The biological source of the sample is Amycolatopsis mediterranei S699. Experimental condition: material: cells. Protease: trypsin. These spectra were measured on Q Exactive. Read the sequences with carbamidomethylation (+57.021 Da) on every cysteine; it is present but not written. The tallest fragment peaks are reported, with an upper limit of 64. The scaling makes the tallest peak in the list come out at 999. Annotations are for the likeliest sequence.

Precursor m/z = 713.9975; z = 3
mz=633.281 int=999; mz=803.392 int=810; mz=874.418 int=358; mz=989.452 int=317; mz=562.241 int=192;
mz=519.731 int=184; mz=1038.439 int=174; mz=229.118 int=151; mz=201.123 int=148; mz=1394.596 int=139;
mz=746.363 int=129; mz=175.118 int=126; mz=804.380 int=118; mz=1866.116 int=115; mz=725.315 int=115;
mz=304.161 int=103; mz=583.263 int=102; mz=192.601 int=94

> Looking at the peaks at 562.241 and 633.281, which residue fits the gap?
The residue matching the gap of 71.040 is alanine (A), residue mass 71.037.

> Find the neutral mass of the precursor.
2138.971 Da, found by subtracting 1.00728 from the m/z and multiplying the difference by 3.

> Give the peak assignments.
175.118: y1 +R, 304.161: y2 +E, 562.241: y4 +EE, 633.281: y5 +A, 746.363: y6 +L, 803.392: y7 +G, 874.418: y8 +A, 989.452: y9 +D, 1038.439: b9, 519.731: b9^2, 1394.596: b13, 201.123: int LD-CO, 229.118: int LD

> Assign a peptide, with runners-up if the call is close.
TPDPHDFLDLDAGLAEEER
Confidence: 99%
Competing matches: -